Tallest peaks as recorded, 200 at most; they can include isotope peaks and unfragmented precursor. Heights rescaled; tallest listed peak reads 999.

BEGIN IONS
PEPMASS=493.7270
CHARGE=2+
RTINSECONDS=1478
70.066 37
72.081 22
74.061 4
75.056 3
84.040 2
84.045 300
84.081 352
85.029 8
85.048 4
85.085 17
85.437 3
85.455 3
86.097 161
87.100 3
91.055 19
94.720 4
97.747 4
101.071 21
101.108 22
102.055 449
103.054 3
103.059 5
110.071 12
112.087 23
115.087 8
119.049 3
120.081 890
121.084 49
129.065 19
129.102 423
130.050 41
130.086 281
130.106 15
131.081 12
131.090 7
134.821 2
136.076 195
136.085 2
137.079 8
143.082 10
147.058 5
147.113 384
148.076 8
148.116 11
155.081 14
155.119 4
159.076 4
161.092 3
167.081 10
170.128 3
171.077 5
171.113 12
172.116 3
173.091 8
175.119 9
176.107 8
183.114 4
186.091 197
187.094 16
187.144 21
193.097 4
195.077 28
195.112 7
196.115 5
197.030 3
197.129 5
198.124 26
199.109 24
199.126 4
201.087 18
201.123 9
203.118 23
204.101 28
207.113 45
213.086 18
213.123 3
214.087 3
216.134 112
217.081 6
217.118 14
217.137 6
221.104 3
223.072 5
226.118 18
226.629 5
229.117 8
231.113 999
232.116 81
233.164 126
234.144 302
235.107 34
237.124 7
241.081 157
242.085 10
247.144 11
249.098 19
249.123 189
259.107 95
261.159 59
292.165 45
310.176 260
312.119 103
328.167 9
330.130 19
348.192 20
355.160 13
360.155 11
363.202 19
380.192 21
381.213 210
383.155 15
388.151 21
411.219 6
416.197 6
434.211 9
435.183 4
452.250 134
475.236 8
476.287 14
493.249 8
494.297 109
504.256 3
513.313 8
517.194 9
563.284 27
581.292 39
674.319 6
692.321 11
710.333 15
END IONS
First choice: EFEEAAYK, 99%
Mods: none; Theoretical neutral mass: 985.4393 Da; Cleavages seen: 6 of 7; Source protein: Foldase protein PrsA (prsA1, A0A0B6AK23); Location: 209-216; Taxon: Priestia megaterium; Neutral mass: 985.439 Da; Order not shown by the fragments: E1-F2
Fragment matches:
84.045 imm E-18
84.081 imm K-17
85.048 imm E-18+i
85.085 imm K-17+i
101.108 imm K
102.055 a1
103.059 a1+i
115.087 int(AA-28)
120.081 imm F
121.084 imm F+i
129.102 y1-18
130.086 y1-17
130.106 y1-18+i
131.090 y1-17+i
136.076 imm Y
137.079 imm Y+i
143.082 int(AA)
147.113 y1
148.116 y1+i
173.091 int(EA-28)
201.087 int(EA)
207.113 int(AY-28)
226.629 y4(2+)
235.107 int(AY)
249.123 a2
259.107 b2-18
292.165 y2-18
310.176 y2
312.119 int(EEA-18)
330.130 int(EEA)
363.202 y3-18
381.213 y3
388.151 b3-18
452.250 y4
517.194 b4-18
563.284 y5-18
581.292 y5
692.321 y6-18
710.333 y6

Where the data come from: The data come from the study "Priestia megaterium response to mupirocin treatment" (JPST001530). The sample derives from Priestia megaterium NBRC 15308 = ATCC 14581. Sample conditions: strain: NBRC 15308 (ATCC 14581). Peptides were produced with trypsin as the protease. Source instrument: Q Exactive.